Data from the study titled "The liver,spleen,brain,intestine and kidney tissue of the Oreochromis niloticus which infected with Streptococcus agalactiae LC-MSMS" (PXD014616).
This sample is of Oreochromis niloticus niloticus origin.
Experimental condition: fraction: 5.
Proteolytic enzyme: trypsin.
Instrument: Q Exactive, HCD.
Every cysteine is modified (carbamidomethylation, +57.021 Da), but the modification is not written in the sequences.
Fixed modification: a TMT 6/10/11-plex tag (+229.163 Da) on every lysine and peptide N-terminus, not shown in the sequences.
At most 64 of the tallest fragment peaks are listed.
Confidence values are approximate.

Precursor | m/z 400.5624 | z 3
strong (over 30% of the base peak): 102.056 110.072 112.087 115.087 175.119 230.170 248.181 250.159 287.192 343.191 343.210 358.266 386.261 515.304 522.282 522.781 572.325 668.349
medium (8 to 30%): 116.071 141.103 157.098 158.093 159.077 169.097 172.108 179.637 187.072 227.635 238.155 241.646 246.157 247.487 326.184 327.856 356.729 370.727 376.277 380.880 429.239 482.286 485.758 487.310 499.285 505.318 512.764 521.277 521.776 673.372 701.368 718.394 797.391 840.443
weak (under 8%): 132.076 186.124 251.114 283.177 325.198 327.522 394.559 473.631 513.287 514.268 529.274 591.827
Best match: GVEGERPAR
Probability: 0.99
Mods: only the fixed ones
Calculated mass: 1198.6621 Da
Precursor error: +2.7 ppm
Bond coverage: 8 of 8
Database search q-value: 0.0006
Protein: Ribosomal protein S10 (RPS10, I3KBR8)
Protein positions: 111-119
Residues the ladder does not order: none
Explained peaks:
| m/z | ion |
|---|---|
| 102.056 | imm. E |
| 112.087 | imm. R-NH3 |
| 141.103 | internal-PA-CO |
| 158.093 | y1-NH3 |
| 159.077 | internal-EG-CO |
| 169.097 | internal-PA |
| 172.108 | y3^2+ |
| 175.119 | y1 |
| 187.072 | internal-EG |
| 230.170 | tag ion |
| 241.646 | y4-NH3^2+ |
| 246.157 | y2 |
| 250.159 | y4^2+ |
| 287.192 | b1 |
| 325.198 | y3-H2O |
| 326.184 | y3-NH3 |
| 343.191 | y6^2+ |
| 343.210 | y3 |
| 358.266 | a2 |
| 386.261 | b2 |
| 394.559 | p-H2O^3+ |
| 429.239 | b6^2+ |
| 482.286 | y4-NH3 |
| 487.310 | a3 |
| 513.287 | b8^2+ |
| 515.304 | b3 |
| 572.325 | b4 |
| 668.349 | y6-NH3 |
| 673.372 | a5 |
| 701.368 | b5 |
| 797.391 | y7-NH3 |
| 840.443 | b6-NH3 |